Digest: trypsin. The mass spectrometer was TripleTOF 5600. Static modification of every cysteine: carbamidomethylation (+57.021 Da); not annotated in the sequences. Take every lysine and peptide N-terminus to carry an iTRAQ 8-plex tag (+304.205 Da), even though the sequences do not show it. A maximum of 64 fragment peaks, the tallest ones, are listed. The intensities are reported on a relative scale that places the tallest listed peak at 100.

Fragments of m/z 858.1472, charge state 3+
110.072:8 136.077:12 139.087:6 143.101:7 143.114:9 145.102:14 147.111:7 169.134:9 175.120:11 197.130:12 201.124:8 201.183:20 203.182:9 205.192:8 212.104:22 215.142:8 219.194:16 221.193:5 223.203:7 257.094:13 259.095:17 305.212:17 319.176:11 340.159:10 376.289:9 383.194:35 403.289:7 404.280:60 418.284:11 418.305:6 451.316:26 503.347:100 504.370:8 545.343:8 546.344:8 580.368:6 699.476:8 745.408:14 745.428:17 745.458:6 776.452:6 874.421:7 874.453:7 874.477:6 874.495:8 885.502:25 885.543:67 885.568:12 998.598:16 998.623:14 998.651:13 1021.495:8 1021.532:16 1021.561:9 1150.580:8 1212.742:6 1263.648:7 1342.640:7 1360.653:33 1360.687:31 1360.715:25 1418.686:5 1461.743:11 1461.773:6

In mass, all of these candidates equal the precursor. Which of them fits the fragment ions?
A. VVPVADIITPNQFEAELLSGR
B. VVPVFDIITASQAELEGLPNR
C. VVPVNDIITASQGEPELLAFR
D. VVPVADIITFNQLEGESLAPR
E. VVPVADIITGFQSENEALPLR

A, namely VVPVADIITPNQFEAELLSGR.

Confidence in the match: very strong
Assigned peaks: 503.347 (b2); 885.543 (b6); 404.280 (b1); 383.194 (int(PVAD)); 1360.687 (y12); 212.104 (int(PN)); 745.428 (y7); 305.212 (cleaved tag); 1021.532 (y9); 998.623 (b7); 197.130 (int(VP)); 319.176 (y3); 175.120 (y1); 1461.743 (y13); 376.289 (a1); 169.134 (int(VP-CO)); 545.343 (y5); 201.124 (int(LS)); 215.142 (int(IT)); 699.476 (b4); 874.453 (y8); 1263.648 (y11); 1212.742 (b9)